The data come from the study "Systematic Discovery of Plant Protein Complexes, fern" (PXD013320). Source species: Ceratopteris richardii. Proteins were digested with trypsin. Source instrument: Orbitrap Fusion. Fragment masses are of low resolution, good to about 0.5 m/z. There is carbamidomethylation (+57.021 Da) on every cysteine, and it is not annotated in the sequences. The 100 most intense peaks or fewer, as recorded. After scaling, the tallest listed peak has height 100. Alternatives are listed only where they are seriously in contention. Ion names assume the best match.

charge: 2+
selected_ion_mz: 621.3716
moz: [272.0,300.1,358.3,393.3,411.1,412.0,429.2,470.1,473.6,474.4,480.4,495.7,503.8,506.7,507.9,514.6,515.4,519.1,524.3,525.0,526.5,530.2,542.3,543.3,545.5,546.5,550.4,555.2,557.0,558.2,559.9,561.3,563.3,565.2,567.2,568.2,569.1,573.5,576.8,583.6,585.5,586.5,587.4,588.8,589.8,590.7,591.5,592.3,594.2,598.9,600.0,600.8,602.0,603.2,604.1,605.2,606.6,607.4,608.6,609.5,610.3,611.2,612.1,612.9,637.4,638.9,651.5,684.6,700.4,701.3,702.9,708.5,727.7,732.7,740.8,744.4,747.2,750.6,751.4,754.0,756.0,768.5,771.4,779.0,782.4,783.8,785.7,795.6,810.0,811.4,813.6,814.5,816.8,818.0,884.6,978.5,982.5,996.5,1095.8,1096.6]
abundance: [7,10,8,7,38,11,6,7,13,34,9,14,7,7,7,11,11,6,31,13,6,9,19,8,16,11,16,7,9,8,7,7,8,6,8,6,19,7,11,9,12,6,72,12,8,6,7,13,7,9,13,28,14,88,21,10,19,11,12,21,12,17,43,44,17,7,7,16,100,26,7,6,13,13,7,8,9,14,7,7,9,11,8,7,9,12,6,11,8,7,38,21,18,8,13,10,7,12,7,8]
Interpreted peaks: 358.3 (b3), 429.2 (b4), 474.4 (y4), 524.3 (b5-H2O), 542.3 (b5), 543.3 (b5 isotope), 557.0 (y10²⁺), 587.4 (y5), 612.1 (prec-H2O²⁺), 637.4 (b6-H2O), 700.4 (y6), 701.3 (y6 isotope), 750.6 (b7-H2O), 751.4 (b7-H2O isotope), 768.5 (b7), 795.6 (y7-H2O), 813.6 (y7), 814.5 (y7 isotope), 884.6 (y8), 978.5 (b9-H2O)
Peptide: EDLALLIDLVK
ID confidence: 0.99
Mods: none; Formula: C57H100N12O18; Precursor mass error: +0.6 ppm; Cleavages seen: 6 of 10; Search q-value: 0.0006; Measured neutral mass: 1240.729 Da; Order not fixed by the main ion series: D2-L3, D8-K11